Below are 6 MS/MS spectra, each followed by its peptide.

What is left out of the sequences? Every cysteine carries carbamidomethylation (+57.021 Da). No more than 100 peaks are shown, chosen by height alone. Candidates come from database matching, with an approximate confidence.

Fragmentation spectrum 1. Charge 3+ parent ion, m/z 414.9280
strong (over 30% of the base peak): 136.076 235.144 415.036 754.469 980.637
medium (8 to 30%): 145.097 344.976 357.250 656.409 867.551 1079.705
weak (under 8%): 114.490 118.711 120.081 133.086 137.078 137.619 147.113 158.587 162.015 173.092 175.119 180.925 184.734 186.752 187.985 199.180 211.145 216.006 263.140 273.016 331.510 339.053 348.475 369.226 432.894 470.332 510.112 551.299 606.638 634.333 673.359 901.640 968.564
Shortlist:
1. YVILPLVNRR [98%]
Taxon: Escherichia coli
Ion assignments: 175.119 = y1, 754.469 = y6, 867.551 = y7, 980.637 = y8, 1079.705 = y9, 263.140 = b2, 369.226 = y6-17(2+), 235.144 = a2, 211.145 = LP internal, 136.076 = imm(Y), 137.078 = imm(Y) isotope

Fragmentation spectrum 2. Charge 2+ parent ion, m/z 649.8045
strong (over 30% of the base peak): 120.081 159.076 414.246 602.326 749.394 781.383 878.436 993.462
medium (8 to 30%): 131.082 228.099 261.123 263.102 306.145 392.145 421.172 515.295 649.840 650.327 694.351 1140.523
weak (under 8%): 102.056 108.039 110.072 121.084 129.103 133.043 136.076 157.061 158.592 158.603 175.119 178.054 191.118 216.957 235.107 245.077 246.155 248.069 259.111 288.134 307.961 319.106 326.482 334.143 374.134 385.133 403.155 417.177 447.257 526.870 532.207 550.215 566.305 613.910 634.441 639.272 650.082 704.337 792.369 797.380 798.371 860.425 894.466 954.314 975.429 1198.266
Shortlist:
1. SAFDEFSTPAAR [99%]
Taxon: Escherichia coli
Ion assignments: 175.119 = y1, 246.155 = y2, 414.246 = y4, 515.295 = y5, 602.326 = y6, 749.394 = y7, 878.436 = y8, 993.462 = y9, 1140.523 = y10, 159.076 = b2, 306.145 = b3, 421.172 = b4, 550.215 = b5, 860.425 = y8-18, 288.134 = b3-18, 532.207 = b5-18, 131.082 = a2, 235.107 = FS internal, 245.077 = DE internal, 263.102 = FD internal, 374.134 = FDE-18 internal, 392.145 = FDE internal, 102.056 = imm(E), 120.081 = imm(F), 121.084 = imm(F) isotope

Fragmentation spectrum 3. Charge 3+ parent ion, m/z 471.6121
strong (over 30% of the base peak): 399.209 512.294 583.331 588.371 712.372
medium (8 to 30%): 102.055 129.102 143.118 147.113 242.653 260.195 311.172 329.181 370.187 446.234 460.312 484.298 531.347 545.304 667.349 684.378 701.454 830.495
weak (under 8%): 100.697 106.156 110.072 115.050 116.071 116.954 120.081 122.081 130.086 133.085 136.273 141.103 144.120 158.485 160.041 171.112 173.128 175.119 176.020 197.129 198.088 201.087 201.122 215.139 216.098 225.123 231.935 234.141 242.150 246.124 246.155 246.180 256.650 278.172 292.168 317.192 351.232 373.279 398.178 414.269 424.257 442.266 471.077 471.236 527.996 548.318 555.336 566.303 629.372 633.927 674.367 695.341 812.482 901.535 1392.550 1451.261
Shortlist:
1. NRQIAEIGASLIK [99%]
Taxon: Escherichia coli
Ion assignments: 147.113 = y1, 260.195 = y2, 373.279 = y3, 460.312 = y4, 531.347 = y5, 588.371 = y6, 701.454 = y7, 351.232 = y7(2+), 830.495 = y8, 901.535 = y9, 399.209 = b3, 512.294 = b4, 256.650 = b4(2+), 583.331 = b5, 292.168 = b5(2+), 712.372 = b6, 129.102 = y1-18, 130.086 = y1-17, 812.482 = y8-18, 442.266 = y9-18(2+), 566.303 = b5-17, 695.341 = b6-17, 484.298 = a4, 555.336 = a5, 684.378 = a6, 143.118 = IG-28 internal, 171.112 = IG internal, 173.128 = SL-28 internal, 198.088 = GAS-18 internal, 201.087 = AE internal, 201.122 = SL internal, 216.098 = GAS internal, 242.150 = QI internal, 329.181 = IGAS internal, 102.055 = imm(E), 144.120 = IG-28 internal isotope

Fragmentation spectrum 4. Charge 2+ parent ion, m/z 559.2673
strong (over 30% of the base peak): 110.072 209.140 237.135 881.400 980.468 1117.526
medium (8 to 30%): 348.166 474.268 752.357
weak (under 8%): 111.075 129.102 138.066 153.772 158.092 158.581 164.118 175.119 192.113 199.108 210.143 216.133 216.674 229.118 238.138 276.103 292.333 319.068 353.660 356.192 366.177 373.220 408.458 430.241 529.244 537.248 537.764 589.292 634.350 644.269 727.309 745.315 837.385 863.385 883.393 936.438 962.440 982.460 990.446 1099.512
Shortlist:
1. YDIHDIEGR [90%]
Taxon: Escherichia coli
Ion assignments: 175.119 = y1, 474.268 = y4, 589.292 = y5, 529.244 = b4, 644.269 = b5, 158.092 = y1-17, 936.438 = y8-18, 1117.526 = prec, 110.072 = imm(H), 111.075 = imm(H) isotope

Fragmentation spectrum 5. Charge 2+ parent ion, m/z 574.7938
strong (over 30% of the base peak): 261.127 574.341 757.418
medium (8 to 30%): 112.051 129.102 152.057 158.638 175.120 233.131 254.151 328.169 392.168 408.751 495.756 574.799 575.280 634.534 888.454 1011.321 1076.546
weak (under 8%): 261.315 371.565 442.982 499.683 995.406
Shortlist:
1. M(ox)LMPEDKIR [90%]
Taxon: Escherichia coli
Ion assignments: 175.120 = y1, 757.418 = y6, 888.454 = y7, 261.127 = b2, 392.168 = b3, 328.169 = b3-64, 233.131 = a2, 574.799 = prec(2+)

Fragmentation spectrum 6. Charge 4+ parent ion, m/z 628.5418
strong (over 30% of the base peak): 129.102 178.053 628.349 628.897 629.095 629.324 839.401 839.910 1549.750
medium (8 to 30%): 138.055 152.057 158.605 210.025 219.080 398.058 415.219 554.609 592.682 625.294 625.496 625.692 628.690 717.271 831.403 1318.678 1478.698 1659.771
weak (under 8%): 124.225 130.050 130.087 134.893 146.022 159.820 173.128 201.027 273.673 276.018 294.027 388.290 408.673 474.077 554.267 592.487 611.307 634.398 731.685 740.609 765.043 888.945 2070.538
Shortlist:
1. AM(ox)TPGCTVQACGLRDNMDELKK [90%]
Taxon: Escherichia coli
Ion assignments: 388.290 = y3, 1318.678 = y11, 1478.698 = y12, 1549.750 = y13, 839.401 = y14(2+), 888.945 = y15(2+), 765.043 = y20(3+), 219.080 = b2, 129.102 = y1-18, 130.087 = y1-17, 1659.771 = y14-18, 717.271 = b7-18, 839.910 = y14(2+) isotope

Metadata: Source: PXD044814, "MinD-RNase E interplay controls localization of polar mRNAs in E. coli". The sample material stems from Escherichia coli. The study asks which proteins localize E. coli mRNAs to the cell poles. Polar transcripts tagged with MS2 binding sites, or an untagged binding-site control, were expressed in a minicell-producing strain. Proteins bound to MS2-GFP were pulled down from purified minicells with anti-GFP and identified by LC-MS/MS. Protease used: trypsin. Which instrument? Q Exactive Plus. Peaks come from MaxQuant's processed lists, in which most multiply charged fragments are given as 1+.